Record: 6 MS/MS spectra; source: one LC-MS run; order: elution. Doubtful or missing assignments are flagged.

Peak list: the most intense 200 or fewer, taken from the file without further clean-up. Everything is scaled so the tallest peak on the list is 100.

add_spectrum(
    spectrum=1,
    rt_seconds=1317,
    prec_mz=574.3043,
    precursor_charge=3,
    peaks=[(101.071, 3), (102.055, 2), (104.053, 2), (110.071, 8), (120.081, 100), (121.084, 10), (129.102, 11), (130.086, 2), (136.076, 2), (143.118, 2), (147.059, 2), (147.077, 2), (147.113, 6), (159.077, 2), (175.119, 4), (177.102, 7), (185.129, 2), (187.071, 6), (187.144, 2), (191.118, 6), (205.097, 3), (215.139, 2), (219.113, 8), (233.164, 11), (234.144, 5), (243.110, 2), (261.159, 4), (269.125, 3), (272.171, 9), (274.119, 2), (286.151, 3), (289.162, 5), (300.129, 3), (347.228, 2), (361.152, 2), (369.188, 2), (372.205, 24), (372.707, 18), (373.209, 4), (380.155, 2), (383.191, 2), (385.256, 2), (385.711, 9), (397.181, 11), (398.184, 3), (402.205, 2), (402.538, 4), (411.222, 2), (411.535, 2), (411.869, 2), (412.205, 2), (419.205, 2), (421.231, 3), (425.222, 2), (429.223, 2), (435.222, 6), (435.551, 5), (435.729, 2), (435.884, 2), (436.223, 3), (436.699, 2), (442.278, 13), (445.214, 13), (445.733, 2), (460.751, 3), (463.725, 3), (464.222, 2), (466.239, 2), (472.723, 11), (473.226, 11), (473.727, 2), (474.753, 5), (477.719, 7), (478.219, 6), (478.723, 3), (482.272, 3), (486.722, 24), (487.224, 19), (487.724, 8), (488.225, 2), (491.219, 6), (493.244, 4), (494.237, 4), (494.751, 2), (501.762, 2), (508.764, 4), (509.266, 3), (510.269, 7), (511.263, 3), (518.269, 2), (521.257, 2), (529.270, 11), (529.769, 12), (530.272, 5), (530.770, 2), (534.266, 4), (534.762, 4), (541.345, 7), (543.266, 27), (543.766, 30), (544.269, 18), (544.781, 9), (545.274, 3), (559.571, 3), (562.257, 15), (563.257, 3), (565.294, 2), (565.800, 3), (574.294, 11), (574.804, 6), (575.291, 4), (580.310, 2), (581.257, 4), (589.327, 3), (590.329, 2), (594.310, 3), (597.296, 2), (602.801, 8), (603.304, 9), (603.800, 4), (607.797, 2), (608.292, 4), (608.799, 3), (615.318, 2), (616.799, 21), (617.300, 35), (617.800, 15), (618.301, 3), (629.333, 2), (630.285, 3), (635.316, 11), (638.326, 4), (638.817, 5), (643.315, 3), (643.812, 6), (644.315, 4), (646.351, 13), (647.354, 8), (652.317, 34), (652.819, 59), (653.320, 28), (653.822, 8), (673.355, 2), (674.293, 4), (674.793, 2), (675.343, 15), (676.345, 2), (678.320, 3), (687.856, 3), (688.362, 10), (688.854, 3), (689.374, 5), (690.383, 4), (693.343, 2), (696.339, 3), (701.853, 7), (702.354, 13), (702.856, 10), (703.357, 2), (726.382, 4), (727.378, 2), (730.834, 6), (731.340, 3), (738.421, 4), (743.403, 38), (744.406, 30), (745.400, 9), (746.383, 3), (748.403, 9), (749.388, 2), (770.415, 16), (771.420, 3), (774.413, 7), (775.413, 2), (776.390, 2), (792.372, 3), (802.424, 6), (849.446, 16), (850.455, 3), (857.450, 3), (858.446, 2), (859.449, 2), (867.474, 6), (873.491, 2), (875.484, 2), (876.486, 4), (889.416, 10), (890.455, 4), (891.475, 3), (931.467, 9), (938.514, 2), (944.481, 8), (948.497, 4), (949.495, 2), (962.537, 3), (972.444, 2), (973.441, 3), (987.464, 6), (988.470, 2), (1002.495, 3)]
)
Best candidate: unassigned
Precursor neutral mass: 1719.891 Da
Several fragments fit a peptide of similar m/z: FAENM(+15.99)VGLPR/2 at m/z 575.29, with y1 175.119, b2 219.113, y2 272.171, y3 385.256, y4 442.278, y5 541.345, y7 802.424, y8 931.467

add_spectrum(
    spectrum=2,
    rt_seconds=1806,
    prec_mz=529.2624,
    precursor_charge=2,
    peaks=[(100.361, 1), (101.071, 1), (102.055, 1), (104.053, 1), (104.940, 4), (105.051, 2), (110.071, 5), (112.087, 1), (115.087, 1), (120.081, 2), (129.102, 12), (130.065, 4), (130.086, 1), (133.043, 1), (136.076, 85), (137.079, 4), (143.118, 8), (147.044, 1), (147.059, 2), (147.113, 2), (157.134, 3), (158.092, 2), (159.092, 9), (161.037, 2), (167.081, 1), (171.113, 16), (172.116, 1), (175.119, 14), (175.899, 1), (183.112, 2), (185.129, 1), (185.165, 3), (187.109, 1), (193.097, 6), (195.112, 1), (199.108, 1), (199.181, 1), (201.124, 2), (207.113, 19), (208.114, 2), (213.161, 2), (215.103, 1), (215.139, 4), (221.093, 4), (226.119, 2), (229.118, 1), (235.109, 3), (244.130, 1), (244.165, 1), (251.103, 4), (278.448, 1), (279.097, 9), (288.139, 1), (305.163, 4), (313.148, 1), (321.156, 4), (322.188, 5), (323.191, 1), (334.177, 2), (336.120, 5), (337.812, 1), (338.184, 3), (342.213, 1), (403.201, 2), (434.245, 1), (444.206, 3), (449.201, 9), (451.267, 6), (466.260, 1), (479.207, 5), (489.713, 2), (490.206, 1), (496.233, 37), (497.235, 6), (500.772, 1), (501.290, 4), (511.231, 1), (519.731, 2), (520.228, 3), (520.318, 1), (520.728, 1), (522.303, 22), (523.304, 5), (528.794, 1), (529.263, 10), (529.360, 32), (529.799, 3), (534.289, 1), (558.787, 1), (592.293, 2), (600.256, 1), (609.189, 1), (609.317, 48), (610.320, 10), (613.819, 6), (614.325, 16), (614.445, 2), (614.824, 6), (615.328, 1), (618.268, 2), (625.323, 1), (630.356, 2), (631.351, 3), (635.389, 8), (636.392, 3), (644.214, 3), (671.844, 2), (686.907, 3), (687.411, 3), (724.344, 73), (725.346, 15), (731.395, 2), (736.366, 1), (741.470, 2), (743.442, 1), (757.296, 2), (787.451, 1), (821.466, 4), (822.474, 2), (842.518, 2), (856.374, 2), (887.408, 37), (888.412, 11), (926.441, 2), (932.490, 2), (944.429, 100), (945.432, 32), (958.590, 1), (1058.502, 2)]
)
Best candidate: no confident match
Precursor neutral mass: 1056.510 Da

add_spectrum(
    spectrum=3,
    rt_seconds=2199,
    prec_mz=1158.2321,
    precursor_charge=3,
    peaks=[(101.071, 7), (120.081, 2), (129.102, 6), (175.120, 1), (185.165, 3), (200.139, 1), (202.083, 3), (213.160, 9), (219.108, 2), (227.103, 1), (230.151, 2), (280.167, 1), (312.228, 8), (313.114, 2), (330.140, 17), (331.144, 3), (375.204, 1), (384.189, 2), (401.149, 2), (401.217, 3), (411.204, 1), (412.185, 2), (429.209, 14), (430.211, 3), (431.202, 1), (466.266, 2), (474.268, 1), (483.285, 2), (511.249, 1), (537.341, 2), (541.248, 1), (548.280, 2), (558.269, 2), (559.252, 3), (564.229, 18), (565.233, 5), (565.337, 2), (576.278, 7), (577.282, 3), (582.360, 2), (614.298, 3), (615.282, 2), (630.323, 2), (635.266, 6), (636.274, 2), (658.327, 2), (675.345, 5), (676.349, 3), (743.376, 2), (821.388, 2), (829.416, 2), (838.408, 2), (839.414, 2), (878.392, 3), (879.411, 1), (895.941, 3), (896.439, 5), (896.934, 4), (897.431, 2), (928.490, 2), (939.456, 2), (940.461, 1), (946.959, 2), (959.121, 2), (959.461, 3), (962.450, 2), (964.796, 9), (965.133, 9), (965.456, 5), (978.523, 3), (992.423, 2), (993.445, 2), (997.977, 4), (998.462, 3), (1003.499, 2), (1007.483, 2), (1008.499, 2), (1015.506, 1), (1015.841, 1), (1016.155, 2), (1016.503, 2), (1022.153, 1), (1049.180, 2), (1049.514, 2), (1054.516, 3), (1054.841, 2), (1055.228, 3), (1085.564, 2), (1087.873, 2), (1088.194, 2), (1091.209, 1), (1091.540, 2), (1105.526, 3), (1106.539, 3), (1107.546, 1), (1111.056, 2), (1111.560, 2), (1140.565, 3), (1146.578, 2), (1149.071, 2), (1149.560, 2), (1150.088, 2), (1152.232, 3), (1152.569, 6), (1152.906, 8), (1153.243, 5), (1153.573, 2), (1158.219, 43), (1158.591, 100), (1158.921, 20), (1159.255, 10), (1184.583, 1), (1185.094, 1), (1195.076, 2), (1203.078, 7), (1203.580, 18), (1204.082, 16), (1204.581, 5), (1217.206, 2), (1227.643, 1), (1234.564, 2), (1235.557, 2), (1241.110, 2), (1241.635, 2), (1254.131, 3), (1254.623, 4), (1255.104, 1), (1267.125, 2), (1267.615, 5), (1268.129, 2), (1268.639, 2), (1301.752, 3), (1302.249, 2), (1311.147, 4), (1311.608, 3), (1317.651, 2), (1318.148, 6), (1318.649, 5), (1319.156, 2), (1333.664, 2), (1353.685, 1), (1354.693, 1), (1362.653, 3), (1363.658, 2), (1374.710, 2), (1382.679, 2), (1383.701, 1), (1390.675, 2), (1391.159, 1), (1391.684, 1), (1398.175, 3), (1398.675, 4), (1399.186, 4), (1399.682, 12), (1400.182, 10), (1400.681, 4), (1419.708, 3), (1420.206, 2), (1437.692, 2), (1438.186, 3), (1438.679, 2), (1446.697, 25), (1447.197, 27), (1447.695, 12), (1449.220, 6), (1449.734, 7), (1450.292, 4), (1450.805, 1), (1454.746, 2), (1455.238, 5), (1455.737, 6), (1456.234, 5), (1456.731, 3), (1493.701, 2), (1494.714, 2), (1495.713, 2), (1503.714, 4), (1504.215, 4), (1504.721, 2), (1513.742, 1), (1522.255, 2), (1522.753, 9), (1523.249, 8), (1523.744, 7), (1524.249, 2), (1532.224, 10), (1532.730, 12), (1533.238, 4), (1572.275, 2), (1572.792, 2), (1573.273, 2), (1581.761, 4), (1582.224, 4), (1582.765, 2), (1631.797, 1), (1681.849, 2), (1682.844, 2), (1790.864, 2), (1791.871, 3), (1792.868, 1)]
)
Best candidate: no reliable match
Precursor neutral mass: 3471.674 Da

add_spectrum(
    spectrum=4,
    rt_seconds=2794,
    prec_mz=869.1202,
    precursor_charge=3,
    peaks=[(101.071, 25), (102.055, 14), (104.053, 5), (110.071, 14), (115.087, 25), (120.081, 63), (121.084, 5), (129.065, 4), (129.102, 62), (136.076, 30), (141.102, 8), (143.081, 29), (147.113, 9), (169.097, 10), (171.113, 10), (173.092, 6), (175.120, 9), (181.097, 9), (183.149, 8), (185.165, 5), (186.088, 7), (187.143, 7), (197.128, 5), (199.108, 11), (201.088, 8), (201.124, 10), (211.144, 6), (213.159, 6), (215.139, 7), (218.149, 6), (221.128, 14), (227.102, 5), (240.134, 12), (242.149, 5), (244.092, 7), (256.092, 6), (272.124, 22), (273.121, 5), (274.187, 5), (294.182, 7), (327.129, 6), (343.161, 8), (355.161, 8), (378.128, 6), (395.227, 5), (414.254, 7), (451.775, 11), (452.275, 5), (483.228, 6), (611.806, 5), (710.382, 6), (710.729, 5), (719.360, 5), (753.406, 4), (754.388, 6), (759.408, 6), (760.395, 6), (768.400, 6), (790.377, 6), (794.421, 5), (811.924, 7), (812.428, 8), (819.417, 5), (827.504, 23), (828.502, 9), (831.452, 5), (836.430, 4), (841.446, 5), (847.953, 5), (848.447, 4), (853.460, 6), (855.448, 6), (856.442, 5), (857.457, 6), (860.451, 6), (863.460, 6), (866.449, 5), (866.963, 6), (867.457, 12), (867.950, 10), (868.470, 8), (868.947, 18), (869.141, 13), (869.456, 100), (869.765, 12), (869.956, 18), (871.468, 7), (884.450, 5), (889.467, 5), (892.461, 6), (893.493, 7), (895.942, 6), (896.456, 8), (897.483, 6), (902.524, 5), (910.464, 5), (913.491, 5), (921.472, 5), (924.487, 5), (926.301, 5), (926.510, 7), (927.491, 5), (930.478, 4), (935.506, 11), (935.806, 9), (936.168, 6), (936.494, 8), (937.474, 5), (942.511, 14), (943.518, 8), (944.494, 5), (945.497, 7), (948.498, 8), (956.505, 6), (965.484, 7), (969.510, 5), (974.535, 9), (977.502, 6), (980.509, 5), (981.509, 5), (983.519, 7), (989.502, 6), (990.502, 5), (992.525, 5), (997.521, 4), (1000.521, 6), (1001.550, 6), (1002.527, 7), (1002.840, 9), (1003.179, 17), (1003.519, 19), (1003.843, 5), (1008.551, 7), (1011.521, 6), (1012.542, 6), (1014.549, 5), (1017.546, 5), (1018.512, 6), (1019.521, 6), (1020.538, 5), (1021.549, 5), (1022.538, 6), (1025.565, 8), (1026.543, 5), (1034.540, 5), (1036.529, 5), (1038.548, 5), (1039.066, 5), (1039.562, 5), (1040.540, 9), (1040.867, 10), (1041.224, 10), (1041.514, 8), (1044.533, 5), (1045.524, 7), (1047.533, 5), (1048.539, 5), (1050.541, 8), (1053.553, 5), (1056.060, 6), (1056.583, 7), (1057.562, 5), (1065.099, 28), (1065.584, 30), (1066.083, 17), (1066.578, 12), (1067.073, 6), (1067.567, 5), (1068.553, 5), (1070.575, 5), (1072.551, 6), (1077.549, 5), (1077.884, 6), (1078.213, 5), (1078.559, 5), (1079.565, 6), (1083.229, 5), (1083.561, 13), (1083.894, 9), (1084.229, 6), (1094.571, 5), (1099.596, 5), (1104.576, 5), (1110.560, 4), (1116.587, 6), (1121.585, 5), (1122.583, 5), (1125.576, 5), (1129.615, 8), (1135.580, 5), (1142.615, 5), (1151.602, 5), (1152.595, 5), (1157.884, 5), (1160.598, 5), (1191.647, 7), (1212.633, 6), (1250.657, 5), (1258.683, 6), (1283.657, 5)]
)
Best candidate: TIASYWPLLAQVASREQAQSMVR - 25%
Precursor neutral mass: 2604.339 Da
Matched peaks: {"175.120": "y1", "274.187": "y2", "1104.576": "y9", "942.511": "y17++", "1160.598": "y20++", "215.139": "b2", "819.417": "b7", "1116.587": "b10", "1057.562": "b19++", "1026.543": "y18-H2O++", "1151.602": "y20-H2O++", "197.128": "b2-H2O", "1048.539": "b19-H2O++", "187.143": "a2", "863.460": "p-NH3+++", "101.071": "imm Q", "102.055": "imm E", "104.053": "imm M", "136.076": "imm Y"}

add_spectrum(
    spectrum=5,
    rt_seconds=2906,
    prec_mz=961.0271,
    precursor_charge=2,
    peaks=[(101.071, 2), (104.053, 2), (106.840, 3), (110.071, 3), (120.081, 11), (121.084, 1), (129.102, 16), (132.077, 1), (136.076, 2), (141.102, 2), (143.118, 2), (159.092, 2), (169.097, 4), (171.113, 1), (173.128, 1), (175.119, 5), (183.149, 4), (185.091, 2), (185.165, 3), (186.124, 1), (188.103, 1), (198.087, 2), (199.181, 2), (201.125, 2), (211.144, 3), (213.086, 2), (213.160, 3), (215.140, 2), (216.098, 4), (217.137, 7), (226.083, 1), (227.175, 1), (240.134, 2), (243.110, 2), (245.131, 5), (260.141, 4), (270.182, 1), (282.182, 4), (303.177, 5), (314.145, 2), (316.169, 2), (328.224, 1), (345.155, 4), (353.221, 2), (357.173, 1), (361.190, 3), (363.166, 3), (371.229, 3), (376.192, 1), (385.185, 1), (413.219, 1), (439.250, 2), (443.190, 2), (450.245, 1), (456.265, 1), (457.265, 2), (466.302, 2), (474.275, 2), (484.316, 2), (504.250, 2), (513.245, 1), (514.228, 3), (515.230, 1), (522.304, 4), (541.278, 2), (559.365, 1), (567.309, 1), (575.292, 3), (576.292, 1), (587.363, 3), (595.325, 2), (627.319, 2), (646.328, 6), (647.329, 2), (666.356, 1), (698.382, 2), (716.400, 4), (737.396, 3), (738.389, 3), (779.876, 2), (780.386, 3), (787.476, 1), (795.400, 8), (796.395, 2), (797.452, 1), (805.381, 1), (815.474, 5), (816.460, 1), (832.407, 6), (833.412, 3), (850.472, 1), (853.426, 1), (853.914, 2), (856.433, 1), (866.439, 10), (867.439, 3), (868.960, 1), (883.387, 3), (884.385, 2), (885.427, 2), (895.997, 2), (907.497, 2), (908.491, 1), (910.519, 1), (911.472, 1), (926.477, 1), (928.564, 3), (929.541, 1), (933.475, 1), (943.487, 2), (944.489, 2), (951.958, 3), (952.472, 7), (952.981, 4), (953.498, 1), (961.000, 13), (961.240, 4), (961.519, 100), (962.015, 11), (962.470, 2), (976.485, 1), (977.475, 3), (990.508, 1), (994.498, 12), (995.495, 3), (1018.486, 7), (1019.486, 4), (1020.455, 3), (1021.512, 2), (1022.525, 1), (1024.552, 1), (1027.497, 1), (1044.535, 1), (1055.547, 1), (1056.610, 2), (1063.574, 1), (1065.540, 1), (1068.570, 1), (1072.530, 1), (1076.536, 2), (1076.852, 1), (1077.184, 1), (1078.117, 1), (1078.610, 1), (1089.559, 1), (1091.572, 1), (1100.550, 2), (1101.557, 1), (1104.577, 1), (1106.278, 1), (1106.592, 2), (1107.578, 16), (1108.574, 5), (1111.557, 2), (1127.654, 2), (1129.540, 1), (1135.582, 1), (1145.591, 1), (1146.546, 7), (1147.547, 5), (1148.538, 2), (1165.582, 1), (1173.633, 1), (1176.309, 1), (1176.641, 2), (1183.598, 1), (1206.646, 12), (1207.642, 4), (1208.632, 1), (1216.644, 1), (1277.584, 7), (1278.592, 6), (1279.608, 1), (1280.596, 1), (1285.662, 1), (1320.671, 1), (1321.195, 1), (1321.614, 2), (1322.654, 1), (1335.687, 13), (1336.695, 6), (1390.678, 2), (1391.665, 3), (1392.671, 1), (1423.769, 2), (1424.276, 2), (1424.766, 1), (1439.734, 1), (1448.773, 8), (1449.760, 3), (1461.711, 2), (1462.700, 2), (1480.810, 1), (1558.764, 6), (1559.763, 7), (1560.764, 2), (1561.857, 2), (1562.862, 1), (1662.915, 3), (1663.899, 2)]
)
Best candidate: no reliable match
Precursor neutral mass: 1920.040 Da
Several fragments fit a peptide of similar m/z: QSFPALMQWWAAQNSR/2 at m/z 960.96, with y1 175.119, b2 216.098, b3 363.166, y3 376.192, y4 504.250, y5 575.292, y6 646.328, y7 832.407, y8 1018.486, y9 1146.546, y10 1277.584, y12 1461.711, y13 1558.764

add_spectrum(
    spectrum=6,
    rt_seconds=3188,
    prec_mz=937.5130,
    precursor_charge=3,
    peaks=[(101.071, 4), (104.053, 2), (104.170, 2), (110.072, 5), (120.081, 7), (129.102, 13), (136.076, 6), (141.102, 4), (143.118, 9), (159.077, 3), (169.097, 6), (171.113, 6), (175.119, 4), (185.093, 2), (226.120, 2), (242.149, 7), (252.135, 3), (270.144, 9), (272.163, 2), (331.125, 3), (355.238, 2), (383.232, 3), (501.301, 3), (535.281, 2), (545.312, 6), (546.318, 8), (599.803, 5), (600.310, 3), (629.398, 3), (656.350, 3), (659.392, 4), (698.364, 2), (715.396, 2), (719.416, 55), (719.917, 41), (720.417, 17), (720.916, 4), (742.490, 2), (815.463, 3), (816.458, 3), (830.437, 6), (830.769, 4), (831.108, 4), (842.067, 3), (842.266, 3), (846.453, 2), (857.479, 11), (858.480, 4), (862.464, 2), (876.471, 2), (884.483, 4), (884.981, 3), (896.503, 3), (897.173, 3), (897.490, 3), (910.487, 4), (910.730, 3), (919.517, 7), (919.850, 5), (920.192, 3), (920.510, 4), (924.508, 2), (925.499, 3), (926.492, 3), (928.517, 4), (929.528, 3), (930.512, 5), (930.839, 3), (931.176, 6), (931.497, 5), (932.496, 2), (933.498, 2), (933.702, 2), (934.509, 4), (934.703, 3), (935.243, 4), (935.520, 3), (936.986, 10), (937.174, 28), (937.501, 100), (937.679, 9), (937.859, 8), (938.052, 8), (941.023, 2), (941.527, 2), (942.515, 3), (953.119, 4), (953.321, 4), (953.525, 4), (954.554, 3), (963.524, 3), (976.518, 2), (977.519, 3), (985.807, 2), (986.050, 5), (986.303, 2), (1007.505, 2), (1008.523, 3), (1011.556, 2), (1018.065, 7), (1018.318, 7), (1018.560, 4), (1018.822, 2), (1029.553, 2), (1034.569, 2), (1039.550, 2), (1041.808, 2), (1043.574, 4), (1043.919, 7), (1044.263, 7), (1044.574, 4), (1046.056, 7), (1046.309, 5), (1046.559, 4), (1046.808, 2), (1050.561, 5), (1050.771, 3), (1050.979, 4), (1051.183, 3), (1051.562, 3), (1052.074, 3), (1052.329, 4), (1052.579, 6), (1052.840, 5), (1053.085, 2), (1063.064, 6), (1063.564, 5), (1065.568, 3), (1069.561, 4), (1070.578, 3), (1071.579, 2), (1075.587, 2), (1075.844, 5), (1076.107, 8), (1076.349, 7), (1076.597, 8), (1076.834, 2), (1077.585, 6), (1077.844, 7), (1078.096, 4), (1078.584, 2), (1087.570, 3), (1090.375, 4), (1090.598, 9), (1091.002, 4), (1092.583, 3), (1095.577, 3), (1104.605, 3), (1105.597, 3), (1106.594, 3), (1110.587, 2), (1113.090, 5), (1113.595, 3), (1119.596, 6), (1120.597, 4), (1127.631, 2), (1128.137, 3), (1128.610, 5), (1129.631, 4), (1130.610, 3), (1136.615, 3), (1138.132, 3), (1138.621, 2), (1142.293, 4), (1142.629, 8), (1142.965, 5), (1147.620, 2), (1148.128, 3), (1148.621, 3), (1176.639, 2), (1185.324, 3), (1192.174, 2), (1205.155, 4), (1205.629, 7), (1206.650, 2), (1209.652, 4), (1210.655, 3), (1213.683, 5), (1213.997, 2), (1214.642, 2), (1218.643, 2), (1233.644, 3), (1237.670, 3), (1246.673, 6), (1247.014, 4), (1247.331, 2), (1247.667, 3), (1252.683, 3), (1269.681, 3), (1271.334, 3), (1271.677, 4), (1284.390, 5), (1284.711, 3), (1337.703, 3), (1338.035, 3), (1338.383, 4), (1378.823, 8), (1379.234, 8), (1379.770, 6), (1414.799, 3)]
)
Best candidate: unidentified
Precursor neutral mass: 2809.517 Da

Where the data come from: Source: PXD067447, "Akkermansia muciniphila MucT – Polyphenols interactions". This one is from Akkermansia muciniphila ATCC BAA-835. Sample details: strain: MucT (ATCC BAA-835); material: cells; medium: basal medium; treatment: vehicle control; time: 21 h. Digestion: trypsin. The peptide ions were fragmented by HCD; the mass spectrometer was Orbitrap Exploris 480.